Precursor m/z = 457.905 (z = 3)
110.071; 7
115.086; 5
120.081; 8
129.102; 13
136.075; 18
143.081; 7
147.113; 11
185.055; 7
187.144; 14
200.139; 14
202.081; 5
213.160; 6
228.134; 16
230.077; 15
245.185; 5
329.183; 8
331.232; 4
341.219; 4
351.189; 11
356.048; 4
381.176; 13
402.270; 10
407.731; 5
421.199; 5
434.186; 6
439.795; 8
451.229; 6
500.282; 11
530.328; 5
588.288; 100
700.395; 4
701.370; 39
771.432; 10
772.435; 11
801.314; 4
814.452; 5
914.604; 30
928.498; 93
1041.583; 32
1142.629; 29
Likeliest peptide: DNTINLIHT[Formyl]FR, strong
Intensity explained: 65%; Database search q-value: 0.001; From protein: Actin-related protein 2/3 complex subunit 2 (Arpc2, Q9CVB6); Species: Mus musculus; Residues whose order the peaks leave open: D1-N2, T9-R11
Fragment matches: y3 = 451.229; y4 = 588.288; y5 = 701.370; y5²⁺ = 351.189; y6 = 814.452; y6²⁺ = 407.731; y7 = 928.498; y8 = 1041.583; y9 = 1142.629; b2 = 230.077; a2 = 202.081; internal IN-CO = 200.139; internal IN = 228.134; internal NTI = 329.183; internal INL = 341.219; imm. H = 110.071; imm. F = 120.081

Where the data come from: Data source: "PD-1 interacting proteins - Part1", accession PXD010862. The origin of the sample is Mus musculus. Short-term expanded CD4+ T cells were lysed in n-dodecyl-β-maltoside buffer. Affinity purification was on Strep-Tactin beads with D-biotin elution, then tryptic digestion. Analysis was on an Orbitrap Fusion Lumos using DDA HCD for the spectral library and SWATH-MS for quantification. Experimental condition: material: CD4+ effector T cells; extract: Strep-Tactin affinity purification of PD-1 complexes. Digested with trypsin. The data come from Orbitrap Fusion Lumos. Multiply charged fragments may be listed at their singly charged m/z, since the data were charge-deconvoluted.